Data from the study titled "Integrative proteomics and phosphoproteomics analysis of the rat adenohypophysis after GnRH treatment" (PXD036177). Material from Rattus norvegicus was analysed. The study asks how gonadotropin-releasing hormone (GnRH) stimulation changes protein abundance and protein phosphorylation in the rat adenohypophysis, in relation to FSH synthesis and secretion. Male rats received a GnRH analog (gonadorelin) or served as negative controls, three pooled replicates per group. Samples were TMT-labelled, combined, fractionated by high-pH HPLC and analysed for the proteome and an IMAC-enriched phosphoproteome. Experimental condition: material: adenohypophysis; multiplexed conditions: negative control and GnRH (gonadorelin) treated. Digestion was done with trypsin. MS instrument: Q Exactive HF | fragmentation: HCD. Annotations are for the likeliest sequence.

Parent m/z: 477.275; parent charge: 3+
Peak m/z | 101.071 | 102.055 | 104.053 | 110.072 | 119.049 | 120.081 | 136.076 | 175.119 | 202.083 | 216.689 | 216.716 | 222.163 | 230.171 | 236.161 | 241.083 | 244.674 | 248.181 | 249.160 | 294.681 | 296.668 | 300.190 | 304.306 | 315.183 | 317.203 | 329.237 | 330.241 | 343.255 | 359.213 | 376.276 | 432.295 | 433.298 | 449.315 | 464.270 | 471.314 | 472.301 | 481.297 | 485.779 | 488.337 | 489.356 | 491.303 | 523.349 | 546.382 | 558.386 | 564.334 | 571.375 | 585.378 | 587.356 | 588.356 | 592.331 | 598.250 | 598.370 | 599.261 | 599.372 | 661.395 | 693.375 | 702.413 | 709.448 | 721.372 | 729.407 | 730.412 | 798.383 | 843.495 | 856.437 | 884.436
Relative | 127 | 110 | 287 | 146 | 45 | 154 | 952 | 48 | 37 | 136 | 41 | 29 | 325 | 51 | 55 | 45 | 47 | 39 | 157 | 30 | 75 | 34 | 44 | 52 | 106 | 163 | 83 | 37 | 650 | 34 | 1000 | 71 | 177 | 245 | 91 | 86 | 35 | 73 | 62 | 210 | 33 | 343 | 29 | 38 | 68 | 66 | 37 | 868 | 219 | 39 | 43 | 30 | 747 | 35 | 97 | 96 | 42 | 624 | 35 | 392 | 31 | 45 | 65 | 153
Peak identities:
mz,ion
376.276,y1
433.298,y2
546.382,y3
709.448,y4
317.203,b1
464.270,b2
592.331,b3
721.372,b4
884.436,b5
564.334,a3
693.375,a4
856.437,a5
101.071,imm. Q
102.055,imm. E
120.081,imm. F
136.076,imm. Y
230.171,tag ion
Top candidate: [TMT6plex]-SFQEYLGK[TMT6plex] (99%)
PTMs: a TMT 6/10/11-plex tag on the N-terminus and a TMT 6/10/11-plex tag on K8 | Matched intensity: 49% | Measured neutral mass: 1428.803 Da | Order not shown by the fragments: none
Apparently also in the isolation window: [TMT6plex]-IQQMLPDK[TMT6plex] (3+), giving b2 471.314, y2 491.303, y3 588.356, b3 599.372, b4 730.412, b5 843.495